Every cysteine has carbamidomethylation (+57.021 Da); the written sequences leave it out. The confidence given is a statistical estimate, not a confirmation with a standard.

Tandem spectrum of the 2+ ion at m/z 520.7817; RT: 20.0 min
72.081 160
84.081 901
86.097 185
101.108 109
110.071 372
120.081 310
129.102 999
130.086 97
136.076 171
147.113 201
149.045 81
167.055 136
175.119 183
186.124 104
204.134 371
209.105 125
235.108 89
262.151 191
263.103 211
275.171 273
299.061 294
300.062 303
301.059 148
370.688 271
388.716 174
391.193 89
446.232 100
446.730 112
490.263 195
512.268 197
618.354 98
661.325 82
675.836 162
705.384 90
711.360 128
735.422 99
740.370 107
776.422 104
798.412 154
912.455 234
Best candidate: KNGGYFVAGK
Match probability: 99%
Lower-ranked matches: none in contention
Calculated mass: 1039.5451 Da
Explained intensity: 52%
Cleavages seen: 5 of 9
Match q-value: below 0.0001
Source protein: glutathione transferase (100116992, K7J2N2)
Residues: 138-147
Observed mass: 1039.549 Da
Residues the ladder does not order: G3-V7
Peak identities:
imm. V: 72.08
imm. K-NH3: 84.08
a1: 101.11
imm. F: 120.08
y1-H2O: 129.10
y1-NH3: 130.09
imm. Y: 136.08
y1: 147.11
y2-H2O: 186.12
y2: 204.13
y3: 275.17
y8-NH3^2+: 391.19
parent-NH3^2+: 512.27
y8: 798.41
y9: 912.46

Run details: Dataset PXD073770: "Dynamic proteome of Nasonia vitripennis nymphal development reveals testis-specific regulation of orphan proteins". Sample: Nasonia vitripennis. Proteolysis was carried out with trypsin. Instrument = Q Exactive HF.